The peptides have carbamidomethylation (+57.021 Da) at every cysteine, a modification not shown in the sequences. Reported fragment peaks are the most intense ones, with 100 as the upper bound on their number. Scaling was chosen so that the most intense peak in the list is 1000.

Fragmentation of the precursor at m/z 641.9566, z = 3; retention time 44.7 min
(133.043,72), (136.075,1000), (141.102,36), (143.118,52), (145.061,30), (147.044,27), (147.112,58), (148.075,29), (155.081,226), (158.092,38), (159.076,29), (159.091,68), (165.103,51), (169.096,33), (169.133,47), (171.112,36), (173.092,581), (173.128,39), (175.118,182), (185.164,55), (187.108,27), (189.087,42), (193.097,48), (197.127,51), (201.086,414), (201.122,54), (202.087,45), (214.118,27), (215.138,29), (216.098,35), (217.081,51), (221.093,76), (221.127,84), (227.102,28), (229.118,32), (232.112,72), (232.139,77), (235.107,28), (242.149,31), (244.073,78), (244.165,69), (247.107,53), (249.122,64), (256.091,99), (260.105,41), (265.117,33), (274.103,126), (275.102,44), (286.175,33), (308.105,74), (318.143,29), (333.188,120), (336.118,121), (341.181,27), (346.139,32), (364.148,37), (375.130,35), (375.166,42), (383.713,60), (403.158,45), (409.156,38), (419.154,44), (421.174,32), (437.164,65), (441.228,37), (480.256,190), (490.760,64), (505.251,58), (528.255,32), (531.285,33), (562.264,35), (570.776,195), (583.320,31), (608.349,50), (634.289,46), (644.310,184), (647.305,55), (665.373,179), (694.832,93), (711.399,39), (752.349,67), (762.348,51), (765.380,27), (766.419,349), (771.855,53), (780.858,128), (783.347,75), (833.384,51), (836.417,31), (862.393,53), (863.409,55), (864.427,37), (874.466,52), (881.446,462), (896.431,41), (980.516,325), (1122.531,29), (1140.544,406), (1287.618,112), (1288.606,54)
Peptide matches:
1) AEYGDTFCVDTGKFTGR - high
Modifications: only the fixed ones | Elemental formula: C83H122N22O29S | Theoretical neutral mass: 1922.8469 Da | Precursor error: +0.6 ppm | Intensity explained: 74% | Bond coverage: 15 of 16 | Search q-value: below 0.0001 | Precursor neutral mass: 1922.848 Da | Residues whose order the peaks leave open: A1-E2
Peak labels: {"133.043": "imm(C(cam))", "136.075": "imm(Y)", "158.092": "y(1)-NH3", "159.076": "internal TG", "173.092": "a(2)", "175.118": "y(1)", "189.087": "internal DT-CO", "193.097": "internal YG-CO", "201.086": "b(2)", "217.081": "internal DT", "221.093": "internal YG", "221.127": "internal TF-CO", "232.112": "internal CV-CO", "232.139": "y(2)", "249.122": "internal TF", "256.091": "internal GDT-H2O", "260.105": "internal CV", "274.103": "internal GDT", "308.105": "internal FC", "333.188": "y(3)", "336.118": "internal YGD", "346.139": "b(3)-H2O", "364.148": "b(3)", "375.130": "internal CVD", "383.713": "y(7) 2+", "403.158": "b(4)-H2O", "409.156": "internal TFC", "421.174": "b(4)", "437.164": "internal YGDT", "441.228": "y(8) 2+", "480.256": "y(4)", "490.760": "y(9) 2+", "562.264": "y(10)-NH3 2+", "570.776": "y(10) 2+", "608.349": "y(5)", "644.310": "y(11) 2+", "665.373": "y(6)", "694.832": "y(12) 2+", "752.349": "y(13) 2+", "766.419": "y(7)", "771.855": "y(14)-H2O 2+", "780.858": "y(14) 2+", "862.393": "y(15) 2+", "864.427": "y(8)-NH3", "881.446": "y(8)", "980.516": "y(9)", "1122.531": "y(10)-H2O", "1140.544": "y(10)", "1287.618": "y(11)"}

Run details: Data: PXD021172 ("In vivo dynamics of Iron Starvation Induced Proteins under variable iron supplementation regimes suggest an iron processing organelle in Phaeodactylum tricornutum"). The biological source of the sample is Phaeodactylum tricornutum. Conditions of this sample: material: cells. Proteins were digested with trypsin. MS instrument: Q Exactive Plus.